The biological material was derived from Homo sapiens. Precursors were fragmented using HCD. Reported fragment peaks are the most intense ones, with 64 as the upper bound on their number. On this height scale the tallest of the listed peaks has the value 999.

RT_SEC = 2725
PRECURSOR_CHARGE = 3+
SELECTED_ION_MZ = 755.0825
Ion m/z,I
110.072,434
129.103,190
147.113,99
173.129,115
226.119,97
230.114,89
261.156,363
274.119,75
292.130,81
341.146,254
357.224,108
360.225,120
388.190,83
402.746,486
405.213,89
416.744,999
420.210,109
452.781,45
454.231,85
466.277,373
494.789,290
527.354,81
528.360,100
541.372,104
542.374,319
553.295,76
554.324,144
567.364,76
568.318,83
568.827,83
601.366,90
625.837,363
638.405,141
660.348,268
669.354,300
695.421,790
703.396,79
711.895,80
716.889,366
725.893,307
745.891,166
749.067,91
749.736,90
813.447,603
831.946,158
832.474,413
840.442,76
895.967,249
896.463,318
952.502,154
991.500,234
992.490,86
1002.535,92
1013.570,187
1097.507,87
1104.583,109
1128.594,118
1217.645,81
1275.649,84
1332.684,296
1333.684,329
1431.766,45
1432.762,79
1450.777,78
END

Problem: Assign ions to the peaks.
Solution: 147.113: y1+ +K, 261.156: y2+ +N, 360.225: y3+ +V, 601.366: y5+ +QL, 813.447: y7+ +PD, 1013.570: y9+ +SL, 1128.594: y10+ +D, 1275.649: y11+ +F, 1332.684: y12+ +G, 1431.766: y13+ +V, 357.224: b3+ +RTV, 567.364: b5+ +PL, 638.405: b6+ +A, 695.421: b7+ +G, 832.474: b8+ +H, 416.744: b8++, 466.277: b9++ +V, 494.789: b10++ +G, 568.318: b11++ +F, 625.837: b12++ +D, 669.354: b13++ +S, 1450.777: b14+ +L, 725.893: b14++, 831.946: b16++ +PD, 895.967: b17++ +Q, 952.502: b18++ +L, 129.103: y1-H2O+, 896.463: y17-H2O++, 660.348: b13-H2O++, 1432.762: b14-H2O+, 716.889: b14-H2O++, 749.067: p-H2O+++, 341.146: int(PDQ), 454.231: int(LPDQ), 553.295: int(PDQLV), 110.072: immonium H, 1333.684: y12+ isotope

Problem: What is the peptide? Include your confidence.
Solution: RTVPLAGHVGFDSLPDQLVNK (prob. 0.99)

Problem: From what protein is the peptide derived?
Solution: Septin-6 (SEPTIN6, Q14141), residues 15 to 35.